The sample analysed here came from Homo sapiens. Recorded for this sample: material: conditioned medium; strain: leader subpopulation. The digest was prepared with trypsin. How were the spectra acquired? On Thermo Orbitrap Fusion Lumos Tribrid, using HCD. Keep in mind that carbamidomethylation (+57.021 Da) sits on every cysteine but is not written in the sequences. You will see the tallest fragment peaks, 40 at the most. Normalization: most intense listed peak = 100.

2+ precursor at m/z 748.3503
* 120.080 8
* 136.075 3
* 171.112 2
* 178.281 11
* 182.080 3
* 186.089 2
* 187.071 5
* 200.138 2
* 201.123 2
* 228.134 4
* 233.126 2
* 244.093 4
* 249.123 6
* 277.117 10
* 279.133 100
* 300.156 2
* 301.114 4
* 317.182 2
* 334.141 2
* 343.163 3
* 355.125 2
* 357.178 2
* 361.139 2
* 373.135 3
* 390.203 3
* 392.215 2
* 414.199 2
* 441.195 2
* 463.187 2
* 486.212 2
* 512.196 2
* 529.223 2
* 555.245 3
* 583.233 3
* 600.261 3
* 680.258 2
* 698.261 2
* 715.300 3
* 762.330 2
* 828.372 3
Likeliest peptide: FEIGEGENLDLPY - 0.99
Mods: none
Molecular formula: C68H98N14O24
Theoretical neutral mass: 1494.6878 Da
Protein match: Peptidyl-prolyl cis-trans isomerase FKBP4 (FKBP4, Q02790)
Position in protein: 190-202
Organism: Homo sapiens
Neutral mass: 1494.686 Da
Stretches of unproven order: F1-E2, G4-E7, N8-D10
Peak annotations:
y2	279.13
b2	277.12
imm. F	120.08
a2	249.12
internal GE	187.07
internal GEN	301.11
internal EN	244.09
internal NL	228.13
internal GEGE	373.14
imm. Y	136.08
internal NLD	343.16
b3	390.20
y1	182.08
internal EIG	300.16
internal IG	171.11
internal GENL	414.20
internal NL-28	200.14
b7	762.33
internal ENL	357.18
y3	392.22